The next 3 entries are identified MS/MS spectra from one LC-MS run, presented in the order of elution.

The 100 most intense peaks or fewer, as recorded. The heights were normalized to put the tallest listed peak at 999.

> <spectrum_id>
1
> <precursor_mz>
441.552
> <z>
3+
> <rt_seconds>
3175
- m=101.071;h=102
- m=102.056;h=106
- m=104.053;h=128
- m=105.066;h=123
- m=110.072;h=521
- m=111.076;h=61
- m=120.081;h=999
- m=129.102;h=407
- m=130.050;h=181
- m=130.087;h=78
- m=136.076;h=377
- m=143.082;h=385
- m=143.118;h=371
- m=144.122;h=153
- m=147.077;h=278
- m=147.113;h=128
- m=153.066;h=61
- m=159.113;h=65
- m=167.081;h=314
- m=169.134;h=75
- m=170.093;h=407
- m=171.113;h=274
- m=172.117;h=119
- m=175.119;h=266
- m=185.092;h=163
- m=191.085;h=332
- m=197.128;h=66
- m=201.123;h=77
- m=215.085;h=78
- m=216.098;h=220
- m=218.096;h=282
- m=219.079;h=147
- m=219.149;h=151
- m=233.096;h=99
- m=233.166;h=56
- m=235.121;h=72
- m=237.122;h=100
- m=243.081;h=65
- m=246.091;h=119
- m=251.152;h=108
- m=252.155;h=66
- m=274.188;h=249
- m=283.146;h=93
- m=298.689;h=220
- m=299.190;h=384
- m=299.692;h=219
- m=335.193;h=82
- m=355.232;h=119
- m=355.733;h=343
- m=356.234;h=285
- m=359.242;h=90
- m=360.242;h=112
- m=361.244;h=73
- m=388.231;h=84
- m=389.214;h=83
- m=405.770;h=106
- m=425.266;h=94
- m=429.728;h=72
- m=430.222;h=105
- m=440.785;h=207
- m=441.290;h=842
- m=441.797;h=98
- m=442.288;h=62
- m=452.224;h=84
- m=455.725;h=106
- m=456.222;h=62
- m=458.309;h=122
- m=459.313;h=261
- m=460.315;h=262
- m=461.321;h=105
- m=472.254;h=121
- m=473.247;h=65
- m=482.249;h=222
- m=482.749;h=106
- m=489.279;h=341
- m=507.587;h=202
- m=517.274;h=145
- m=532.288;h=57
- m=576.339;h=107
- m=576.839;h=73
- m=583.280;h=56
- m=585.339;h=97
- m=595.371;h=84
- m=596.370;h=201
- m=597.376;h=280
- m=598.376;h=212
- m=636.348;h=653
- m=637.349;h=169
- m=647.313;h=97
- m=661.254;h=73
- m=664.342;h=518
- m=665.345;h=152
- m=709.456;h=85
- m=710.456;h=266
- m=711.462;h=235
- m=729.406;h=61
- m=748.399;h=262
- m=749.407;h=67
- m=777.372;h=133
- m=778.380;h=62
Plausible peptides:
1. EMVSQYLHTSK | secure
Chemical formula: C57H91N15O19S; Theoretical neutral mass: 1321.6336 Da; Explained intensity: 18%; Measured neutral mass: 1321.634 Da; Order not fixed by the main ion series: E1-V3, S4-Q5, T9-S10
Fragment annotation: y1 +K 147.113, y3 +TS 335.193, y4 +H 472.254, y5 +L 585.339, y6 +Y 748.399, y8(2+) +SQ 482.249, y1-H2O 129.102, y1-NH3 130.087, y7-H2O(2+) 429.728, y7-NH3(2+) 430.222, y8-H2O(2+) 473.247, b2-H2O 243.081, a1 102.056, a2 233.096, imm. Q 101.071, imm. M 104.053, imm. H 110.072, imm. Y 136.076, imm. H iso1 111.076, y8(2+) iso1 482.749, y6 iso1 749.407

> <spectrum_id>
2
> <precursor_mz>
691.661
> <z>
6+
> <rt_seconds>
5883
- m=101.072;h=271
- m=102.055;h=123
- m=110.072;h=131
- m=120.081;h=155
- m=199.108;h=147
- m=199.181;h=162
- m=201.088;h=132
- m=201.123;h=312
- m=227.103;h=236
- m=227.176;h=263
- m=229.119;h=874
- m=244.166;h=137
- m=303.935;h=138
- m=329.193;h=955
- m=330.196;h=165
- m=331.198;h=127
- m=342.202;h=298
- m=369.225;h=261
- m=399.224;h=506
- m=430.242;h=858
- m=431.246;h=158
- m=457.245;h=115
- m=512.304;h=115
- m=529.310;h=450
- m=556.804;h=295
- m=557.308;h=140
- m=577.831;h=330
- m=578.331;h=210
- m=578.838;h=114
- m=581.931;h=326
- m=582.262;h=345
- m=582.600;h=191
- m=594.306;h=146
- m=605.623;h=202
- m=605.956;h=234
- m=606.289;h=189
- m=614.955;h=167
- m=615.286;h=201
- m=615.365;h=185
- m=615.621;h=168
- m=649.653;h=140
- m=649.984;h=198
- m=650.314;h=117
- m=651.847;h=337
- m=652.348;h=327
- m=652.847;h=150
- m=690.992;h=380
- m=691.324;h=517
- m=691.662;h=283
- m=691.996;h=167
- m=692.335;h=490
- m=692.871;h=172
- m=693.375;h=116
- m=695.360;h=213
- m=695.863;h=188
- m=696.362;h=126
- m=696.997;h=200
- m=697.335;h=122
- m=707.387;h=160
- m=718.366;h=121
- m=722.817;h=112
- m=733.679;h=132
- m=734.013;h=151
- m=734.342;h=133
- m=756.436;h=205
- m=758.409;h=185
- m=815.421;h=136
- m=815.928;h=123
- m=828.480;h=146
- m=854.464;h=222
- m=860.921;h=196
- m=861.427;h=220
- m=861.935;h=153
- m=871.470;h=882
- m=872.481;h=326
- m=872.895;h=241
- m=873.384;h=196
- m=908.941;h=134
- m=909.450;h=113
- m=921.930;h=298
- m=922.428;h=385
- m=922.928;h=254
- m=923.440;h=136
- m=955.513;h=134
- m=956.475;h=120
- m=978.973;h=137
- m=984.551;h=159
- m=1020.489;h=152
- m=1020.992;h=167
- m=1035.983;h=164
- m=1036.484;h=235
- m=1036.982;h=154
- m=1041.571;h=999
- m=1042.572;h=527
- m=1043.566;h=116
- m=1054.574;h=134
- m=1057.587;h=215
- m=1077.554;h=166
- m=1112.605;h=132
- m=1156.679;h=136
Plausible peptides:
1. STVHDQEHIMEHLEGVIDQPEAEMSPQELQLHYFK | secure
Chemical formula: C181H274N48O60S2; Theoretical neutral mass: 4143.9306 Da; Explained intensity: 30%; Measured neutral mass: 4143.922 Da; Order not fixed by the main ion series: S1-H12, L13-G15, I17-D18, P20-E21, A22-M24, P26-Q30, Y33-K35
Fragment annotation: y3 +YFK 457.245, y4 +H 594.306, y5 +L 707.387, y10(2+) 651.847, y11(2+) +S 695.360, y14(2+) +AEM 860.921, y16(3+) +PE 649.653, b12(2+) 722.817, b15(3+) +LEG 581.931, b16(2+) +V 921.930, b16(3+) 614.955, b18(2+) +ID 1035.983, b19(3+) +Q 733.679, precursor(6+) 691.662, imm. Q 101.072, imm. E 102.055, imm. H 110.072, imm. F 120.081, b15(3+) iso1 582.262, b15(3+) iso2 582.600, b16(3+) iso1 615.286, b16(3+) iso2 615.621, y16(3+) iso1 649.984, y16(3+) iso2 650.314, y10(2+) iso1 652.348, y10(2+) iso2 652.847, y11(2+) iso1 695.863, y11(2+) iso2 696.362, b19(3+) iso1 734.013, b19(3+) iso2 734.342, y14(2+) iso1 861.427, y14(2+) iso2 861.935, b16(2+) iso1 922.428, b16(2+) iso2 922.928, b18(2+) iso1 1036.484, b18(2+) iso2 1036.982
Likely co-fragmented peptide: DLIGIDNLVTPGR (2+, m/z 691.88): b2 229.119, y3 329.193, b3 342.202, b4 399.224, y4 430.242, y5 529.310, y7 756.436, b8 854.464, y8 871.470, y9 984.551, y10 1041.571, b10 1054.574

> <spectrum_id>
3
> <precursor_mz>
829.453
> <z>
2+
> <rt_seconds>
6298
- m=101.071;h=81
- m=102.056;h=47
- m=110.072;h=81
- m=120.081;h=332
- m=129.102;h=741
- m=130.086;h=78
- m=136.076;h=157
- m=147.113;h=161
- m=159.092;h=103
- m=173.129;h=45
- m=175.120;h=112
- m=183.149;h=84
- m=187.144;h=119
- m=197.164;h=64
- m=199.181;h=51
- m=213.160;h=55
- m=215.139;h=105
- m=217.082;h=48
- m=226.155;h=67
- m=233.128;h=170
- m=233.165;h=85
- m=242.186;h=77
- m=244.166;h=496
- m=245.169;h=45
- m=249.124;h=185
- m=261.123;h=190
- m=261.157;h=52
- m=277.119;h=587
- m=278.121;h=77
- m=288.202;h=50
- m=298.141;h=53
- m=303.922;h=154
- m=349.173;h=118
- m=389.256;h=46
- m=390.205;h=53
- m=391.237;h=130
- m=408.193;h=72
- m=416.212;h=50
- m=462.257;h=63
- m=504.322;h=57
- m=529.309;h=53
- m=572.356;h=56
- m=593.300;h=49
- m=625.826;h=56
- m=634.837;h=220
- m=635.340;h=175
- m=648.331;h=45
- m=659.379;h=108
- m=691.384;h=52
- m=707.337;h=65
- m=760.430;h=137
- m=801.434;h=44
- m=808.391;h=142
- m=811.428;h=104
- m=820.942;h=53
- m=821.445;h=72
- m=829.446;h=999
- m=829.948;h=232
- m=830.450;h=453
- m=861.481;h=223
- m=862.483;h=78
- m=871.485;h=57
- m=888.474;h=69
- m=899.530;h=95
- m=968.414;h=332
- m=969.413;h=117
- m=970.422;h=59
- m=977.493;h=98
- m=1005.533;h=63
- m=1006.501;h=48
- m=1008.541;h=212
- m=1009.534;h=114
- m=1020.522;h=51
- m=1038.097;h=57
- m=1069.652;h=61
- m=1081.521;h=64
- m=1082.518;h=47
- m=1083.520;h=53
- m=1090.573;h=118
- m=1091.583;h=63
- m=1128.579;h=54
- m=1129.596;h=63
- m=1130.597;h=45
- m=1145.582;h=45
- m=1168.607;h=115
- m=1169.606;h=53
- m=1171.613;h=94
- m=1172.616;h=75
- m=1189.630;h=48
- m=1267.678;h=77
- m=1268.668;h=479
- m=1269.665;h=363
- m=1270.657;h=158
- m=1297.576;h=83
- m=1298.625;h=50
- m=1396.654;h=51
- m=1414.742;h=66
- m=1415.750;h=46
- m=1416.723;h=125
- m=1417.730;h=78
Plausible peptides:
1. KLFTYSDIWLFPK | secure
Chemical formula: C84H120N16O19; Theoretical neutral mass: 1656.8916 Da; Explained intensity: 26%; Measured neutral mass: 1656.891 Da; Order not fixed by the main ion series: K1-L2, S6-W9
Fragment annotation: y1 +K 147.113, y2 +P 244.166, y3 +F 391.237, y4 +L 504.322, y8 1005.533, y9 +Y 1168.607, y11 +FT 1416.723, b2 +KL 242.186, b3 +F 389.256, b10 1267.678, b11 +F 1414.742, y1-H2O 129.102, y1-NH3 130.086, y2-H2O 226.155, b10-NH3(2+) 625.826, precursor-NH3(2+) 820.942, imm. F 120.081, imm. Y 136.076, imm. W 159.092, y2 iso1 245.169, precursor-NH3(2+) iso1 821.445, y9 iso1 1169.606, b11 iso1 1415.750, y11 iso1 1417.730

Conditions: Species: Mus musculus. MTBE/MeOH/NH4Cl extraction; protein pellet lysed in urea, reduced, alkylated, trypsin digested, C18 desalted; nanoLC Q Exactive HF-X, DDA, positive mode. Experimental condition: genotype: wild type; health: healthy. Proteins were proteolysed with trypsin. Which instrument and fragmentation? Q Exactive HF-X and HCD.